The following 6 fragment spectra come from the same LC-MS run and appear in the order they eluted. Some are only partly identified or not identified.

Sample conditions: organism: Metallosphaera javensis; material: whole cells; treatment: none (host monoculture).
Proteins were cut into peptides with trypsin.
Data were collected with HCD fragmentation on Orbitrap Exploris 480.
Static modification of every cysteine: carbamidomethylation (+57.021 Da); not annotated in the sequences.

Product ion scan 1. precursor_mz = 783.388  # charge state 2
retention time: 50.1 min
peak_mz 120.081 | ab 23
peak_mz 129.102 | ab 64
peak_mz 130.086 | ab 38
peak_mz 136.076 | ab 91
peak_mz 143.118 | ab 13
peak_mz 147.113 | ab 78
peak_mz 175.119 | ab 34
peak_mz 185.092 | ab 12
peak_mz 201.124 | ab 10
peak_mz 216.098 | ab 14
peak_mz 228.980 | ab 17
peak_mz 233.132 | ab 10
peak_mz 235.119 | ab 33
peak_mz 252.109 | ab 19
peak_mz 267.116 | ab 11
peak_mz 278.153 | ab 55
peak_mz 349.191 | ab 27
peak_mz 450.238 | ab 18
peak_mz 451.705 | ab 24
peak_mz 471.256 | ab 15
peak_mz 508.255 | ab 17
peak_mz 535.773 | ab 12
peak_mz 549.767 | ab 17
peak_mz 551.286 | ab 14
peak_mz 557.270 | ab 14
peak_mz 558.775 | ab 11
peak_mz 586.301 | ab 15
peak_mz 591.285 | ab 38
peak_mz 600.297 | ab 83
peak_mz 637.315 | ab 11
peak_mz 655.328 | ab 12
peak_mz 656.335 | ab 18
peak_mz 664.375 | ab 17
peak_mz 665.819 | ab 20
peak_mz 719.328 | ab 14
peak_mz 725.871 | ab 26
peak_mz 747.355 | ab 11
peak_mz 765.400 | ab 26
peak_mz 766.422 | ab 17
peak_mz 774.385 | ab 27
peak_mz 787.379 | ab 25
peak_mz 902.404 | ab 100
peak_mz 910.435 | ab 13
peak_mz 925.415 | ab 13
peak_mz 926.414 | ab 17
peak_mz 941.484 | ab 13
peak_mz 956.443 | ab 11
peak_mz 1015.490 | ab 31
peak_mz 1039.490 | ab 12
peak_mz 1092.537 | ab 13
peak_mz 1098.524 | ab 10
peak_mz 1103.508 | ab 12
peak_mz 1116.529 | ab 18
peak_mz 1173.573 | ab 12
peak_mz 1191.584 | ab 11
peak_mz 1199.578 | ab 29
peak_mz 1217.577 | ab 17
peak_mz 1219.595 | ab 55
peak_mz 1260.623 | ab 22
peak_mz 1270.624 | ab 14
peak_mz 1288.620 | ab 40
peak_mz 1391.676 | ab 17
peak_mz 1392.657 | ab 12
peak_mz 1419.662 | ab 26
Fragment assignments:
m/z 902.404: b8
m/z 600.297: b11-18^2+
m/z 147.113: y1
m/z 129.102: y1-18
m/z 278.153: y2
m/z 1219.595: y11-18
m/z 1288.620: b12
m/z 130.086: y1-17
m/z 1015.490: b9
m/z 1199.578: b11-18
m/z 774.385: precursor-18^2+
m/z 349.191: y3
m/z 1419.662: b13
m/z 725.871: y13^2+
m/z 787.379: b7
m/z 451.705: b8^2+
m/z 1260.623: a12
m/z 656.335: b6
m/z 1116.529: b10
m/z 450.238: y4
m/z 664.375: y6
m/z 549.767: b10-18^2+
m/z 1217.577: b11
m/z 508.255: b9^2+
m/z 557.270: b5
m/z 1270.624: b12-18
m/z 551.286: y5
m/z 910.435: y8
m/z 558.775: b10^2+
m/z 1098.524: b10-18
Peptide matches:
#1 DRGVEVMDLTTAMK (prob. 99%)
Bonds covered: 10 of 13
Residues whose order the peaks leave open: R2-E5

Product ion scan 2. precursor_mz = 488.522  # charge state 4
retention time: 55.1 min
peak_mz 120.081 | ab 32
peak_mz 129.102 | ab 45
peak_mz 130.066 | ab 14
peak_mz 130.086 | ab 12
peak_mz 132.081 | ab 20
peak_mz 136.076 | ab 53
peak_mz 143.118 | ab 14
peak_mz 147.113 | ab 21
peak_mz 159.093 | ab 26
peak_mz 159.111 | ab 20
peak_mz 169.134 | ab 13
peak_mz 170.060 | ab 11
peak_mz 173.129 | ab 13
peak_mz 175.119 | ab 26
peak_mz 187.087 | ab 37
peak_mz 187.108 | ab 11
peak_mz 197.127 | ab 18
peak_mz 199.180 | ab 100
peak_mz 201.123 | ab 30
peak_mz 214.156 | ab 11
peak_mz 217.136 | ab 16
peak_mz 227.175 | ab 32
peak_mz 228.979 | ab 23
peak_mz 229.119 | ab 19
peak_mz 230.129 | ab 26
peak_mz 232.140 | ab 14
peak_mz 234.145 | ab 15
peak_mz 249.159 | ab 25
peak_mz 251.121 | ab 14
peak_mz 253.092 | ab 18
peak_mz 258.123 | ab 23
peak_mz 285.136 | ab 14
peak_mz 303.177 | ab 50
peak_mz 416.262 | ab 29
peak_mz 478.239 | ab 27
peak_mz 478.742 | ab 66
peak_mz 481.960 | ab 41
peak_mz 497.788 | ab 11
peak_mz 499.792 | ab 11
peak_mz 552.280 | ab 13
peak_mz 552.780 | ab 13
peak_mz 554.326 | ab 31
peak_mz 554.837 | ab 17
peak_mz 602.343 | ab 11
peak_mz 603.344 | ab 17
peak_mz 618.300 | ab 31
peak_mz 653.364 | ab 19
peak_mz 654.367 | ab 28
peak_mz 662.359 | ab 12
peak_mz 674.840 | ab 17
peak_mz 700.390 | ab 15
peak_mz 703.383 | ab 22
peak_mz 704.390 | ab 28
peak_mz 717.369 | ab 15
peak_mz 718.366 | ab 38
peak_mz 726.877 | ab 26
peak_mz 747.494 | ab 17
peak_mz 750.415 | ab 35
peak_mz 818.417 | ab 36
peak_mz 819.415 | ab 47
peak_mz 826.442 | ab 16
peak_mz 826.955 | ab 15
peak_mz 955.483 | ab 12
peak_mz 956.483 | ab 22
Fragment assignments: no assignments
Peptide matches: no confident match

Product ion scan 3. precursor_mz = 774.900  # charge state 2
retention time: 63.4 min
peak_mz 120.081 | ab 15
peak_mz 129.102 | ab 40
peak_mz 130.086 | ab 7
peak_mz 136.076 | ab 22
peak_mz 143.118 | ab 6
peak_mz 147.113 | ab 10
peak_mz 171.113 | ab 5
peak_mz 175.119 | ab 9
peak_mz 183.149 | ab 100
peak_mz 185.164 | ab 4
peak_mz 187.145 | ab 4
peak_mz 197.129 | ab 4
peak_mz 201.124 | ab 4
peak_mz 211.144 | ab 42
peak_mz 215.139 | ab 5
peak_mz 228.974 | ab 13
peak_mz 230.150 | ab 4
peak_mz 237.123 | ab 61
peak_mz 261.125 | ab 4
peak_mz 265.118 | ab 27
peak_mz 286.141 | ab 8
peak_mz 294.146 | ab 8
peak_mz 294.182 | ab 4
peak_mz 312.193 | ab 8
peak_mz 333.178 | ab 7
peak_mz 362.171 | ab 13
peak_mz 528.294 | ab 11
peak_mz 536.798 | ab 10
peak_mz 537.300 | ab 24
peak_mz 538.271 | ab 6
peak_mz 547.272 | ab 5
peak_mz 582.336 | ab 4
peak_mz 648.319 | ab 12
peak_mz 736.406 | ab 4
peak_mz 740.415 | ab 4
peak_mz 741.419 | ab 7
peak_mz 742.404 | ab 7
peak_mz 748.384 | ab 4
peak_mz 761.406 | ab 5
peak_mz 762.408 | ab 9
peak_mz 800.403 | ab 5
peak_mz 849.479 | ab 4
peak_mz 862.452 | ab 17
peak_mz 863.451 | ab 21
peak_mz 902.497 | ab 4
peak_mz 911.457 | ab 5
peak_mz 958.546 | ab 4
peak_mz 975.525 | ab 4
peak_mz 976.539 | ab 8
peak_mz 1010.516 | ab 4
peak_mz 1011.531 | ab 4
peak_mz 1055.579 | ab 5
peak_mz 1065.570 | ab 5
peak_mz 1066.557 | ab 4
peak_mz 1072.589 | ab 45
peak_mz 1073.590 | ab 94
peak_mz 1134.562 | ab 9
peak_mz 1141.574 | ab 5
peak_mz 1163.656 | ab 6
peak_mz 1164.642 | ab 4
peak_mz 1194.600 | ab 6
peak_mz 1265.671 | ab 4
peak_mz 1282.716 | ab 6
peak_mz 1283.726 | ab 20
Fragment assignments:
m/z 129.102: y1-18
m/z 136.076: imm Y
m/z 147.113: y1
m/z 294.146: y2
m/z 130.086: y1-17
m/z 538.271: y4
m/z 1141.574: b9
m/z 911.457: b7
m/z 800.403: y6
m/z 1010.516: b8
m/z 230.150: y2-64
m/z 748.384: b6
m/z 736.406: y6-64
Peptide matches:
#1 KYDDLIYVMLM(+15.99)K with an M+1 precursor (prob. 60%)
#2 KYDDLIYVM(+15.99)LMK with an M+1 precursor (prob. 5%)
The fragments leave the site open.

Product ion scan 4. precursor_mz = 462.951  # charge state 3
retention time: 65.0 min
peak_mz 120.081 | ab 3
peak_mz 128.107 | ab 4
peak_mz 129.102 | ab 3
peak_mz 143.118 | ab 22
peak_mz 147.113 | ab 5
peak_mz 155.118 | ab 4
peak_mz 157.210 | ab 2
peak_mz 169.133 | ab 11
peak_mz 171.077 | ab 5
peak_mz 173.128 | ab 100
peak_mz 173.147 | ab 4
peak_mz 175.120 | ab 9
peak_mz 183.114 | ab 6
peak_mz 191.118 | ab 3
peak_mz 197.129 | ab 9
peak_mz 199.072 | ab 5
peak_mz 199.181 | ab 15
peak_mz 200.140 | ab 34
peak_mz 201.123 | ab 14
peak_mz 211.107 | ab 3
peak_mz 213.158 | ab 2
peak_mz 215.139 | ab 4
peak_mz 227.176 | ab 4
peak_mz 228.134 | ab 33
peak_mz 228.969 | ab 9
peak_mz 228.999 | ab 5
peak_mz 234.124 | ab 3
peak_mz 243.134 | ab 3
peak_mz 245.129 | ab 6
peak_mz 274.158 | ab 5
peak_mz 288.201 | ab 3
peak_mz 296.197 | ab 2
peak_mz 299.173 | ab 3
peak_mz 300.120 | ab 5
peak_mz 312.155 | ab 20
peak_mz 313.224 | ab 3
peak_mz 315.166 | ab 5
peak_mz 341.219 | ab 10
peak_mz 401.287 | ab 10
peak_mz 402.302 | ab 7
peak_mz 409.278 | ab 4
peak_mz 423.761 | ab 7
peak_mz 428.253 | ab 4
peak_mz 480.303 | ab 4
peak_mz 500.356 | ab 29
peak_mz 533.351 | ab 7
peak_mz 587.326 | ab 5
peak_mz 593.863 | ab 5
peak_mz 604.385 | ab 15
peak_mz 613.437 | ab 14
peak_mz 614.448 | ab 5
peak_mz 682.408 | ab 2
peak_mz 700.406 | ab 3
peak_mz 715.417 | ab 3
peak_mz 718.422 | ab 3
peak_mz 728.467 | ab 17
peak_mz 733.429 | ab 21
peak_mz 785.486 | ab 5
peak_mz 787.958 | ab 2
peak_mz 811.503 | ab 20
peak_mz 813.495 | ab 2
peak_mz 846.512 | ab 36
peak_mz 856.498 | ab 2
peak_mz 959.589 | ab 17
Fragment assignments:
m/z 173.128: a2
m/z 846.512: y7
m/z 200.140: internal LN-28
m/z 228.134: internal LN
m/z 733.429: y6
m/z 959.589: y8
m/z 604.385: y5
m/z 199.181: internal LI-28
m/z 201.123: b2
m/z 341.219: internal LNL
m/z 533.351: y4
m/z 423.761: y7^2+
m/z 402.302: y3
m/z 183.114: b2-18
m/z 147.113: y1
m/z 315.166: b3
m/z 593.863: y10^2+
m/z 274.158: internal MK(+14.02)
m/z 428.253: b4
m/z 227.176: internal LI
m/z 480.303: y8^2+
m/z 215.139: internal LE-28
m/z 715.417: y6-18
m/z 129.102: y1-18
m/z 243.134: internal LE
Peptide matches:
#1 SLNLILEAMK(+14.02)LK (prob. 85%)
Bonds covered: 9 of 11
Residues whose order the peaks leave open: S1-L2, K10-L11

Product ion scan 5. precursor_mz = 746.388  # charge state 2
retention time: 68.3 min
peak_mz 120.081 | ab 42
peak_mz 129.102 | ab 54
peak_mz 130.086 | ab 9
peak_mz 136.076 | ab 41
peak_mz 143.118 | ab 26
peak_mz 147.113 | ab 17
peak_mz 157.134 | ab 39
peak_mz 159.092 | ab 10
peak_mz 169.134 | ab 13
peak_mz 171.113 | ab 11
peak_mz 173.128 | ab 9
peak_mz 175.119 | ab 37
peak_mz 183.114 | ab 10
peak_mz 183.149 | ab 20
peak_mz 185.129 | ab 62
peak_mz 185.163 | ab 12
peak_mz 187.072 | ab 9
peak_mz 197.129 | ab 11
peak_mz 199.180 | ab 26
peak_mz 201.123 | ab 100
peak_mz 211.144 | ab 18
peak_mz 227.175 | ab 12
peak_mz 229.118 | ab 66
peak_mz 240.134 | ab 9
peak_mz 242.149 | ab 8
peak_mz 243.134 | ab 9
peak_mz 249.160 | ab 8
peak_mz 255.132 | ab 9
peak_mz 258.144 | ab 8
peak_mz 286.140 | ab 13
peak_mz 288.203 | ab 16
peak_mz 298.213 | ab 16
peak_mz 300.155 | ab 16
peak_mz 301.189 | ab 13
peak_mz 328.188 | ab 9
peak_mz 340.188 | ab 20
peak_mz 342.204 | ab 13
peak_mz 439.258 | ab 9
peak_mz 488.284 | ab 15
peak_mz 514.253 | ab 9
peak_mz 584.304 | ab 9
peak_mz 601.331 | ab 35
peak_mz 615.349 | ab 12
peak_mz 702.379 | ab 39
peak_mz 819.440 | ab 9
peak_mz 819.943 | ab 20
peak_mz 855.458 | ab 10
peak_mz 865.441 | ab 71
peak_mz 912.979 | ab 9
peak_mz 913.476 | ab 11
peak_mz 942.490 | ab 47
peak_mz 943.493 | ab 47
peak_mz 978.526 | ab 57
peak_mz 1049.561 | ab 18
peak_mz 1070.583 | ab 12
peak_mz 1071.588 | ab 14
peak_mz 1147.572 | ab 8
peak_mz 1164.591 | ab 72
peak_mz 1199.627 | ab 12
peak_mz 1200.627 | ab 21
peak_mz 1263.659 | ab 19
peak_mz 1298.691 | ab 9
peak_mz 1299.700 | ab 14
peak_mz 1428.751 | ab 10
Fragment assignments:
m/z 201.123: a2
m/z 1164.591: y10
m/z 865.441: y7
m/z 229.118: b2
m/z 185.129: internal AL
m/z 978.526: y8
m/z 136.076: imm Y
m/z 702.379: y6
m/z 157.134: internal AL-28
m/z 175.119: y1
m/z 601.331: y5
m/z 183.149: internal PL-28
m/z 1263.659: y11
m/z 211.144: internal PL
m/z 1049.561: y9
m/z 300.155: internal N(+0.98)AL
m/z 286.140: internal VN(+0.98)A
m/z 584.304: y5-17
m/z 187.072: internal N(+0.98)A
m/z 328.188: b3
m/z 514.253: b5
m/z 1147.572: y10-17
Peptide matches:
#1 DIVN(+0.98)ALYTPLSER (prob. 99%)
Bonds covered: 8 of 12
Residues whose order the peaks leave open: D1-I2, P9-E12

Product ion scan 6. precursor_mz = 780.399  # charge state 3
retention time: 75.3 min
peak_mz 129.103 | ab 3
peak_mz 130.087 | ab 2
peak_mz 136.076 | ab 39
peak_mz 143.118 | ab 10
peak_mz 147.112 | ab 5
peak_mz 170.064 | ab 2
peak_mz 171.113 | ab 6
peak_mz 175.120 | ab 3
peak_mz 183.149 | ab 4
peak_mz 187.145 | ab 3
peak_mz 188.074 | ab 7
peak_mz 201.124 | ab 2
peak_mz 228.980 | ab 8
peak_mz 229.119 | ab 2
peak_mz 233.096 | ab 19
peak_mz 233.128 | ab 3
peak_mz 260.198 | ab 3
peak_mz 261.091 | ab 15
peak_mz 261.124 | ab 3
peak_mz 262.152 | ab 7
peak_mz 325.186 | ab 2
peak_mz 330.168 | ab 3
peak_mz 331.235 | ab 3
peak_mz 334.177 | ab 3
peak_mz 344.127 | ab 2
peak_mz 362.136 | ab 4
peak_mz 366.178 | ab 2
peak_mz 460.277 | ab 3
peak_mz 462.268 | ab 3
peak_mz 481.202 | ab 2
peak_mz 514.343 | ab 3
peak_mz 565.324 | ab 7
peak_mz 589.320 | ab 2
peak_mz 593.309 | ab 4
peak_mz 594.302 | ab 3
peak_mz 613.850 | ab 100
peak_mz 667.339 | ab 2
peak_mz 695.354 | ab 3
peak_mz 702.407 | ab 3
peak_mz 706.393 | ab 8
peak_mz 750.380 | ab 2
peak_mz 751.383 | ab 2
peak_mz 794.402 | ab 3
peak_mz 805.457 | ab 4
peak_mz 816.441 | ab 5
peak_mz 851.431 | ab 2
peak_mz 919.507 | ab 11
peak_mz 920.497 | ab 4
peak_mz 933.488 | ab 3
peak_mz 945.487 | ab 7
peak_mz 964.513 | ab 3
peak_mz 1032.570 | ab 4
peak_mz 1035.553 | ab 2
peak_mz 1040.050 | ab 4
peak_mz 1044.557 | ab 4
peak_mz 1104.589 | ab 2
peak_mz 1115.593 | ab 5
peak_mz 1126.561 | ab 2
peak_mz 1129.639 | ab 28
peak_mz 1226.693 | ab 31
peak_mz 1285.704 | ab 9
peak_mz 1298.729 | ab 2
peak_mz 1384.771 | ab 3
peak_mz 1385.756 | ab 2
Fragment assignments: no assignments
Peptide matches: no reliable match